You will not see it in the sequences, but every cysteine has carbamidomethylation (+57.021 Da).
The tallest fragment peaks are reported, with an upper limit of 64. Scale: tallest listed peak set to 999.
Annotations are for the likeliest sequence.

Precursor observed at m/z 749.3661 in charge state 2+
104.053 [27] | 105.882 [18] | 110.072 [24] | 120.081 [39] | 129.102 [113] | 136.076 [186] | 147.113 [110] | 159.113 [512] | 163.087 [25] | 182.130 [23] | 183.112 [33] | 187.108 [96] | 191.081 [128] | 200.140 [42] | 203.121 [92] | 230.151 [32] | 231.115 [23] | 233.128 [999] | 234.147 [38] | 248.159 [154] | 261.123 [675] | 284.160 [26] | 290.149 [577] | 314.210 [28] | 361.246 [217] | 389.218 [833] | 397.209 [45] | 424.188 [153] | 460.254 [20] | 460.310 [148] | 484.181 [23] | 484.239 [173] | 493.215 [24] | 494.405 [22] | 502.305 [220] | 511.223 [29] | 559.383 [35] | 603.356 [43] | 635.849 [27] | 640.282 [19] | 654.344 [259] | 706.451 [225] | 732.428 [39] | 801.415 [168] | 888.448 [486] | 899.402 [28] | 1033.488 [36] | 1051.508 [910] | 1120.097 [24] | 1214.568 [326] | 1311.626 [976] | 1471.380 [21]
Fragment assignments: 147.11 is y1 | 234.15 is y2 | 397.21 is y3 | 484.24 is y4 | 654.34 is y6 | 801.42 is y7 | 888.45 is y8 | 1051.51 is y9 | 1214.57 is y10 | 1311.63 is y11 | 187.11 is b2 | 284.16 is b3 | 129.10 is y1-18 | 1033.49 is y9-18 | 159.11 is a2 | 233.13 is int(PY-28) | 261.12 is int(PY) | 424.19 is int(PYY) | 511.22 is int(PYYS) | 120.08 is imm. F | 136.08 is imm. Y
Best candidate: SVPYYSFGLSYSK (99%)
Modified residues: none
Chemical formula: C72H100N14O21
Calculated monoisotopic mass: 1496.7187 Da
Error: -0.7 ppm
Matched intensity: 67%
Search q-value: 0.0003
Protein's organism: Nematostella vectensis
Precursor neutral mass: 1496.718 Da

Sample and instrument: Biological source: Nematostella vectensis. Proteolytic enzyme: trypsin. Recorded on Q Exactive. The software merged each recognised isotope cluster into one peak at charge 1.